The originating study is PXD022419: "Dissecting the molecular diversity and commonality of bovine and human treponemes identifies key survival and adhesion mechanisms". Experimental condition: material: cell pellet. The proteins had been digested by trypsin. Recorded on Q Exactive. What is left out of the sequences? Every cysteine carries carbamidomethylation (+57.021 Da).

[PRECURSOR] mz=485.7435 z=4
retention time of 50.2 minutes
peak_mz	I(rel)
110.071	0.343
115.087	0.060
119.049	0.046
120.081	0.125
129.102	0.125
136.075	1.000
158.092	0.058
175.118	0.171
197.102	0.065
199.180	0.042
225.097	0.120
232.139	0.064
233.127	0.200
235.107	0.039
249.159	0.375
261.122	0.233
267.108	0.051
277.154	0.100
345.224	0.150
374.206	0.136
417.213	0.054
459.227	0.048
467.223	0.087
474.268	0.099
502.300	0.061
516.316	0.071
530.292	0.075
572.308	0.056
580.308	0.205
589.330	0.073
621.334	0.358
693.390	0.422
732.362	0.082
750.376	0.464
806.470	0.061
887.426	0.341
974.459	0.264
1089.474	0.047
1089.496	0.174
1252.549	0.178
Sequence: SKPYLVYDSHEFELGR
Confidence: 98%
Modified residues: none; Formula: C89H130N22O27; Mass error: -1.4 ppm; Share of listed intensity explained: 80%; Cleavages seen: 11 of 15; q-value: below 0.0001; Source protein: Glycosyl transferase family 1 domain-containing protein (HMPREF9195_00271, A0AA87TFI0); Location: 107-122; Precursor neutral mass: 1938.945 Da; Order taken from the database: S1-L5
Ions assigned:
110.071: imm(H)
120.081: imm(F)
136.075: imm(Y)
158.092: y(1)-NH3
175.118: y(1)
197.102: internal SH-CO
225.097: internal SH
232.139: y(2)
233.127: internal PY-CO
249.159: internal YL-CO
261.122: internal PY
267.108: internal HE
277.154: internal YL
345.224: y(3)
374.206: internal PYL
459.227: b(4)-NH3
474.268: y(4)
502.300: internal KPYL
572.308: b(5)-NH3
589.330: b(5)
621.334: y(5)
732.362: y(6)-H2O
750.376: y(6)
887.426: y(7)
974.459: y(8)
1089.496: y(9)
1252.549: y(10)